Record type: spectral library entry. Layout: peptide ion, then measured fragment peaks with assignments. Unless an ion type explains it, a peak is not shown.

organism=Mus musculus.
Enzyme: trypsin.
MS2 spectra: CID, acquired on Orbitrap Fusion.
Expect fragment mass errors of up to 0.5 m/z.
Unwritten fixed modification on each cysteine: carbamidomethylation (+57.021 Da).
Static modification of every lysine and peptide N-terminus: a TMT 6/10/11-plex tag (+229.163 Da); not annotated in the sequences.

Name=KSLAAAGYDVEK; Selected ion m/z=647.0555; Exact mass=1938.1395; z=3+
337.9 (7)[b2²⁺]  376.4 (17)[y1]  394.3 (15)[b3²⁺]  430.1 (34)[b4²⁺]  465.3 (43)[b5²⁺]  501.0 (59)[b6²⁺]  505.4 (30)[y2]  506.4 (6)[y2 13C]
529.4 (48)[b7²⁺]  604.5 (37)[y3]  605.4 (9)[y3 13C]  611.0 (24)[b8²⁺]  633.5 (19)[y10²⁺]  641.2 (18)[precursor-H2O³⁺]  668.7 (100)[b9²⁺]  718.0 (32)[b10²⁺]
719.5 (30)[y4]  882.6 (31)[y5]  939.6 (25)[y6]  1010.6 (9)[y7]
Chance of being right: 99%